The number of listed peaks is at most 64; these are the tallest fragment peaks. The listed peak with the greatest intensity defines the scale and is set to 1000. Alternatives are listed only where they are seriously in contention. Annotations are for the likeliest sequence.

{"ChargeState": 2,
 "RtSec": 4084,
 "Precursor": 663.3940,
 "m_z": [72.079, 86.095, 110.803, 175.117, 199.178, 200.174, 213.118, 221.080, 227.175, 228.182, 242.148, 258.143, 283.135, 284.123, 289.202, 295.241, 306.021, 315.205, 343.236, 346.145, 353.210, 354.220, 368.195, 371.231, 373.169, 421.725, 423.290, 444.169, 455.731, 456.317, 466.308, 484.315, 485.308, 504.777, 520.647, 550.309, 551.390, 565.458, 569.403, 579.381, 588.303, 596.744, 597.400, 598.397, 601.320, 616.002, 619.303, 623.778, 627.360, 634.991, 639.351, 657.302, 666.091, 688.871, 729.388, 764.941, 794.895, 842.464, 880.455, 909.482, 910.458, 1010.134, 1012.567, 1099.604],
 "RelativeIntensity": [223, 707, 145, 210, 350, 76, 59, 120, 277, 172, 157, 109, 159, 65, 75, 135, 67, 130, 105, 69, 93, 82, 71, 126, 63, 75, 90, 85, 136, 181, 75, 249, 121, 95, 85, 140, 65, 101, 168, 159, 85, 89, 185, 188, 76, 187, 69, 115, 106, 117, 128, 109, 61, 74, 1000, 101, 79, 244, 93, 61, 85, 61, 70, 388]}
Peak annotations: 86.10: imm(L/I), 175.12: y1, 199.18: a2, 227.18: b2, 258.14: int ISG, 284.12: int PDA, 343.24: a4, 371.23: b4, 456.32: a5, 466.31: b5-H2O, 484.32: b5, 550.31: y11^2, 569.40: a6, 579.38: b6-H2O, 597.40: b6, 729.39: y7, 842.46: y8, 1012.57: y10, 1099.60: y11
Best candidate: LISGLIPDAGTIR, probability 99%
Mods: none; Chemical formula: C59H104N16O18; Precursor mass error: +1.5 ppm; Matched intensity: 51%; Bonds covered: 6 of 12; Measured neutral mass: 1324.773 Da

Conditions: Sample origin: Morus alba. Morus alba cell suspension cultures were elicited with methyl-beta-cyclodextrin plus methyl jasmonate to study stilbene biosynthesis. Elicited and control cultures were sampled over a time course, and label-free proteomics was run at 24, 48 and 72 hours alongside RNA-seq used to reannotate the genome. Experimental condition: material: suspension culture cells; extract: total protein, phenol extraction, tryptic digest; time: 24 h. Digestion: trypsin. Instrument used: 6550 iFunnel Q-TOF LC/MS. Fragmentation used: CID.